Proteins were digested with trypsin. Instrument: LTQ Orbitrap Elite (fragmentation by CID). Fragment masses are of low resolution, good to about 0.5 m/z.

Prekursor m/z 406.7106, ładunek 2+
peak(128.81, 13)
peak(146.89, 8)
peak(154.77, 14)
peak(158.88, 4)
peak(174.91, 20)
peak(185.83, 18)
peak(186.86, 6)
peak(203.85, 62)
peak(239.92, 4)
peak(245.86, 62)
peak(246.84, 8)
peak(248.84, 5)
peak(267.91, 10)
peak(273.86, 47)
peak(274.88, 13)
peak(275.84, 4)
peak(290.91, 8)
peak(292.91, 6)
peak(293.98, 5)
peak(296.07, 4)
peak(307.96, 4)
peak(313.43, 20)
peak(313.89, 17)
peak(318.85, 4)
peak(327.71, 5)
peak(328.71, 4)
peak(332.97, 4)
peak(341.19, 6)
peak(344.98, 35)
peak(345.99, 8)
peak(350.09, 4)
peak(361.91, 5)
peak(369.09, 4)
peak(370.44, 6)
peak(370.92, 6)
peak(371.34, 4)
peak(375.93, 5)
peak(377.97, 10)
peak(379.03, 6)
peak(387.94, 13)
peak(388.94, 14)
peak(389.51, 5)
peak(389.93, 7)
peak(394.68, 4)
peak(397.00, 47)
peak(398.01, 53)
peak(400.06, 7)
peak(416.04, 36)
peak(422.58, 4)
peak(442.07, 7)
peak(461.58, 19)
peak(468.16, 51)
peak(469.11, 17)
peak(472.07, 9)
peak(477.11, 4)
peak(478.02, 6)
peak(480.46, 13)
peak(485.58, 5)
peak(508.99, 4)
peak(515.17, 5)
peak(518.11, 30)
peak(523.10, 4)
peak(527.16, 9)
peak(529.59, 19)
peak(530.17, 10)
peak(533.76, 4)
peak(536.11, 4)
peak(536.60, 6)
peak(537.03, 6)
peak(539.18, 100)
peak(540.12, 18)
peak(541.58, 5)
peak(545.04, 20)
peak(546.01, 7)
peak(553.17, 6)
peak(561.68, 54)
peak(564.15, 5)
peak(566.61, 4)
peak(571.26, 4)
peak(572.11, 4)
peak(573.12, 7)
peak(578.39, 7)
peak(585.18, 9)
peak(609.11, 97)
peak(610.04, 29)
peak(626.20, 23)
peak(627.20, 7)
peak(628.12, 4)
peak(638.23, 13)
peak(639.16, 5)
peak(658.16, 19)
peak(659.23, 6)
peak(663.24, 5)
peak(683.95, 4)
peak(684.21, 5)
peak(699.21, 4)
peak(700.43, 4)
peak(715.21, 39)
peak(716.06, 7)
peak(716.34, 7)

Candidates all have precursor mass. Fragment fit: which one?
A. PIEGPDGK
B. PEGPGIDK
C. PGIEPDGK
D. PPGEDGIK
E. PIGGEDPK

The answer is C.

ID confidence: very high, 99%
Assigned peaks:
mz,ion
146.89,y1
203.85,y2
267.91,b3
397.00,b4
416.04,y4
545.04,y5
546.01,y5 13C
609.11,b6
610.04,b6 13C
658.16,y6
659.23,y6 13C
715.21,y7
716.06,y7 13C